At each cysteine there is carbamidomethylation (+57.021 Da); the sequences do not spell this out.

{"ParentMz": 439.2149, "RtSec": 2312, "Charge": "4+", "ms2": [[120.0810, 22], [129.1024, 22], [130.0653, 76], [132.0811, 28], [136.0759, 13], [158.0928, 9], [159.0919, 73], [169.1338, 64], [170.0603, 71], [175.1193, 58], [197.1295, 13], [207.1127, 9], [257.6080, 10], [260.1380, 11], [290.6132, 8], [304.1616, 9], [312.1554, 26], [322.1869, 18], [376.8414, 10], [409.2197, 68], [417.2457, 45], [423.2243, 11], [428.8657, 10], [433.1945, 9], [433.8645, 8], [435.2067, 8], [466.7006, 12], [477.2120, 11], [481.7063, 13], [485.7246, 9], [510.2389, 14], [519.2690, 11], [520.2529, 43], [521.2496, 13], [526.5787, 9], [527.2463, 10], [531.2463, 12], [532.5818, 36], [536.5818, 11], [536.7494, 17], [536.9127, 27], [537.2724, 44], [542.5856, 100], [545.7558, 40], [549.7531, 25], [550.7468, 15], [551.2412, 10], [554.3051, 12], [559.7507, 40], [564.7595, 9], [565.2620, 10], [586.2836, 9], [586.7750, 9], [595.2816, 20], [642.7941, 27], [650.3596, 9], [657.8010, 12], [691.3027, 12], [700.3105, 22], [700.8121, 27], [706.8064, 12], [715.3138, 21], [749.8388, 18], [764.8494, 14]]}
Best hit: none found
Observed mass: 1752.830 Da

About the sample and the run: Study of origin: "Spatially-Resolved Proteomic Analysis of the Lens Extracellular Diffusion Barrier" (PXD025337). The biological source of the sample is Bos taurus. Sample details: material: lens cortex (laser capture microdissected). Enzyme used for proteolysis: trypsin. Tandem mass spectra were obtained on Q Exactive Plus by means of HCD fragmentation.